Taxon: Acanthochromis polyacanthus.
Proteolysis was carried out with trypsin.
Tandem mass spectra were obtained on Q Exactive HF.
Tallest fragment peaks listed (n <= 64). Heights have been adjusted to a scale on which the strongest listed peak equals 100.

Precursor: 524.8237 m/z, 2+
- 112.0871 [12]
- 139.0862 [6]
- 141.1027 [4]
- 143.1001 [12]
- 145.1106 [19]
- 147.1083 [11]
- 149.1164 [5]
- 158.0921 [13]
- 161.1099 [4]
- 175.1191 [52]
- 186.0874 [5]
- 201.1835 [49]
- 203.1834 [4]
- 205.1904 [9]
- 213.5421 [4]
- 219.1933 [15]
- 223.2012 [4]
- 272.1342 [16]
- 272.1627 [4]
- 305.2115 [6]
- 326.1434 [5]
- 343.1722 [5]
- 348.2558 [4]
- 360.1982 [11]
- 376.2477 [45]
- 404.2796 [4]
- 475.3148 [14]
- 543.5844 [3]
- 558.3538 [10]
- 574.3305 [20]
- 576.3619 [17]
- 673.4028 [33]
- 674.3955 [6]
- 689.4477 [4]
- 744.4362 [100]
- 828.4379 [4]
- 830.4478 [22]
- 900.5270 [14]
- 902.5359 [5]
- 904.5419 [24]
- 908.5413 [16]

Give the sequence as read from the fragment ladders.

The precursor sits at m/z 524.8237 with charge 2+, so the neutral mass is 1047.633 Da.

From the C-terminus, the y series, with water plus one proton (19.018) as its origin:
y1 175.1191: +156.1013 = R
y3 360.1982: +185.0791 = tentatively A + N, or G + Q, order unknown
y5 574.3305: +214.1323 = tentatively L/I + T, order unknown
y6 673.4028: +99.0723 = V
From the end of the y ladder to the whole peptide (MH+): 375.24 = A with the terminal +304.21

b ions: N-terminus first, starting mass one proton (1.007):
b1 376.2477: +375.2404 = A with the terminal +304.21
b2 475.3148: +99.0671 = V
b3 576.3619: +101.0471 = T
b4 689.4477: +113.0858 = L/I
The last b ion falls 341.18 short of MH+ minus water, which corresponds to an unresolved gap

Reading, N- to C-terminus: (itraq8)-AVTL{185.0791}R (unresolved stretches are given as masses). L = Leu or Ile.

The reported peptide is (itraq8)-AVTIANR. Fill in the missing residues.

AN accounts for the 185.0791 gap (calc. 185.080).
Its calculated mass is 1047.634 Da, and the precursor gives 1047.633.

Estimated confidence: 98%
Fragment annotation: 175.12 [y1], 360.20 [y3], 574.33 [y5], 673.40 [y6], 376.25 [b1], 475.31 [b2], 576.36 [b3], 689.45 [b4], 158.09 [y1-17], 272.13 [y2-17], 343.17 [y3-17], 558.35 [b3-18], 348.26 [a1], 112.09 [imm(R-17)], 305.21 [tag ion]